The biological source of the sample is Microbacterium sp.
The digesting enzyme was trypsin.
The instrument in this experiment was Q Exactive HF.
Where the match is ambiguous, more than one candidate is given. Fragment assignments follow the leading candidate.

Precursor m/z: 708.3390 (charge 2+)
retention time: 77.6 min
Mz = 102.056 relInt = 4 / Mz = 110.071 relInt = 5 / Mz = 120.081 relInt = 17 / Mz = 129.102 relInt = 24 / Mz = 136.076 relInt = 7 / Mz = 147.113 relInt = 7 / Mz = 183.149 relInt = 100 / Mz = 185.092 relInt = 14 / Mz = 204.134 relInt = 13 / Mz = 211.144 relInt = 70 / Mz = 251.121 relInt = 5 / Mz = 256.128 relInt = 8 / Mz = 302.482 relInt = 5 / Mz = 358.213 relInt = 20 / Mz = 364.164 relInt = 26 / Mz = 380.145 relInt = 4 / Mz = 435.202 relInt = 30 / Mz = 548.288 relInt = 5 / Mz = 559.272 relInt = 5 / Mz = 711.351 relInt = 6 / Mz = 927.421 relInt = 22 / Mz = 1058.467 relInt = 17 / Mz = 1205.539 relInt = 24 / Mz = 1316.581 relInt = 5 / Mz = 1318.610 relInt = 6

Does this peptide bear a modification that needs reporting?
Yes. Mods: carbamidomethylation on C10.

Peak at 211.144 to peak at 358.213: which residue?
The gap comes to 147.069. The residue that fits is phenylalanine (F), residue mass 147.068.

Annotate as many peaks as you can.
147.11 y1+ +K, 204.13 y2+ +G, 364.16 y3+ +C(+57.02), 435.20 y4+ +A, 548.29 y5+ +I, 711.35 y6+ +Y, 927.42 y8+ +TD, 1058.47 y9+ +M, 1205.54 y10+ +F, 1318.61 y11+ +L, 211.14 b2+ +PL, 358.21 b3+ +F, 129.10 y1-H2O+, 183.15 a2+, 380.15 TDY internal, 120.08 immonium F, 136.08 immonium Y

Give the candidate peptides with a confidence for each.
  PLFMTDYIAC(+57.02)GK	0.99

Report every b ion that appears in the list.
b2 and b3.

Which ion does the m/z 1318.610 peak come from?
The annotation at m/z 1318.610 is y11+, which stands for the last 11 residues (LFMTDYIACGK), charge 1+.